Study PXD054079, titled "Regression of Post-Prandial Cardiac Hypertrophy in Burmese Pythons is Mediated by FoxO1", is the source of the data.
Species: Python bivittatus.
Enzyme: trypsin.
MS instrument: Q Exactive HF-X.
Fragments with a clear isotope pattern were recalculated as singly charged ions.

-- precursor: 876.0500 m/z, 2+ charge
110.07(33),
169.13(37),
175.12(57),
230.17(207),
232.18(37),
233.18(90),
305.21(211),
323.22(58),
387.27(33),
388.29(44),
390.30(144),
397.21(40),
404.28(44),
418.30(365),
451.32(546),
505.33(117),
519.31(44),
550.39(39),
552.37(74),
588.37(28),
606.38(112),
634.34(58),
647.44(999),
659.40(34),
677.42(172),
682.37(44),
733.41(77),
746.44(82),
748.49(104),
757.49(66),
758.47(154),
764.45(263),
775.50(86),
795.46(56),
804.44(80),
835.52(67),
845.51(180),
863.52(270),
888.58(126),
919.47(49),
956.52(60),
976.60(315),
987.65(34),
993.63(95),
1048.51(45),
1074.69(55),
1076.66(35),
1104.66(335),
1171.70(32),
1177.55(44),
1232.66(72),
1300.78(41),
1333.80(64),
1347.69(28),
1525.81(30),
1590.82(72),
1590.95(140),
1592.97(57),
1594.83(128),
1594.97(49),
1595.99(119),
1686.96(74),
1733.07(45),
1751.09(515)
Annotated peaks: 451.32 -> y_1 +K(+304.21), 550.39 -> y_2 +V, 647.44 -> y_3 +P, 775.50 -> y_4 +Q, 888.58 -> y_5 +L, 987.65 -> y_6 +V, 1074.69 -> y_7 +S, 1333.80 -> y_10 +STA, 418.30 -> b_1 +(+304.21)-I, 505.33 -> b_2 +S, 606.38 -> b_3 +T, 677.42 -> b_4 +A, 764.45 -> b_5 +S, 863.52 -> b_6 +V, 976.60 -> b_7 +L, 1104.66 -> b_8 +Q, 1300.78 -> b_10 +PV, 757.49 -> y_4-H2O, 758.47 -> y_4-NH3, 588.37 -> b_3-H2O, 659.40 -> b_4-H2O, 746.44 -> b_5-H2O, 845.51 -> b_6-H2O, 390.30 -> a_1, 835.52 -> a_6, 1076.66 -> a_8, 1751.09 -> parent, 305.21 -> whole tag
What it could be:
  (+304.21)-ISTASVLQPVK(+304.21): 99%
Molecular formula: C67[13C]14H141N15[15N]4O22 | Theoretical neutral mass: 1750.0850 Da | Bond coverage: 10 of 10 | Protein match: Glutamine-rich protein 1 (QRICH1, A0A9F2QZB3) | Position in protein: 238-248 | Protein's organism: Python bivittatus | Measured neutral mass: 1750.085 Da | Residues the ladder does not order: none